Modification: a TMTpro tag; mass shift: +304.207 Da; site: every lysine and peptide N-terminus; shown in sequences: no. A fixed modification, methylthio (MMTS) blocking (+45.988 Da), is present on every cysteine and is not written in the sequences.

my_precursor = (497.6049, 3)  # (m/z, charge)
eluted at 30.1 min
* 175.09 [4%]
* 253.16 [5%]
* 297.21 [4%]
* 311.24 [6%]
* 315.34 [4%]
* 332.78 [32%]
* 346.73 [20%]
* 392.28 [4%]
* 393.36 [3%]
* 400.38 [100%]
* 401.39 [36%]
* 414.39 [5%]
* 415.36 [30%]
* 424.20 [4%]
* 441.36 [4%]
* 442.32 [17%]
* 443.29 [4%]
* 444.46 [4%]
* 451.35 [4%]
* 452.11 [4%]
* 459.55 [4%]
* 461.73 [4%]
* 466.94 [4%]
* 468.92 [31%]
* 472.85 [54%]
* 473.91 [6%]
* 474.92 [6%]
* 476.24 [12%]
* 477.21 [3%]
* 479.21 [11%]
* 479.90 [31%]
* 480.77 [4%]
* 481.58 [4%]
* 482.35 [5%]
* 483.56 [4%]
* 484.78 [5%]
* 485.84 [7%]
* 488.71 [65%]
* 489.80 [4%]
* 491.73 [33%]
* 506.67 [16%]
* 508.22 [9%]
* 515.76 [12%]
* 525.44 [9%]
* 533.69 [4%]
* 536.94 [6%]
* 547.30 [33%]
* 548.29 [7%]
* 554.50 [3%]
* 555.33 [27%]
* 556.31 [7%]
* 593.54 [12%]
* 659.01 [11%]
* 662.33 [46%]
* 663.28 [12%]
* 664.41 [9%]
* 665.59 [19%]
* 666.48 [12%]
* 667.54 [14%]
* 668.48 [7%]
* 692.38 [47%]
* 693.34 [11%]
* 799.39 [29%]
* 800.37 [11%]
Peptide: HLHHDAGIMR (very high)
Modifications: only the fixed ones | Theoretical neutral mass: 1489.7897 Da | Error: +2.1 ppm | Share of listed intensity explained: 61% | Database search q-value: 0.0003 | Protein: Golgin subfamily B member 1 (GOLGB1, Q14789) | Location: 2686-2695 | Taxon: Homo sapiens | Precursor neutral mass: 1489.793 Da | Residues the ladder does not order: none
Annotation: [(175.09, "y1"), (346.73, "b3^2"), (400.38, "y7^2"), (415.36, "b4^2"), (442.32, "b1"), (443.29, "b1 isotope"), (468.92, "y8^2"), (472.85, "b5^2"), (476.24, "y4"), (477.21, "y4 isotope"), (491.73, "p-H2O^3"), (508.22, "b6^2"), (525.44, "y9^2"), (536.94, "b7^2"), (547.30, "y5"), (548.29, "y5 isotope"), (555.33, "b2"), (556.31, "b2 isotope"), (593.54, "b8^2"), (659.01, "b9^2"), (662.33, "y6"), (663.28, "y6 isotope"), (692.38, "b3"), (693.34, "b3 isotope"), (799.39, "y7"), (800.37, "y7 isotope")]

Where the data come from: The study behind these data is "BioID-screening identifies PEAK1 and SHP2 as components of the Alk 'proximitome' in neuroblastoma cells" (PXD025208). The sample analysed here came from Homo sapiens. Protein digestion was performed with trypsin. The spectra come from Orbitrap Fusion Lumos, and fragmentation was by CID. Fragment masses are of low resolution, good to about 0.5 m/z.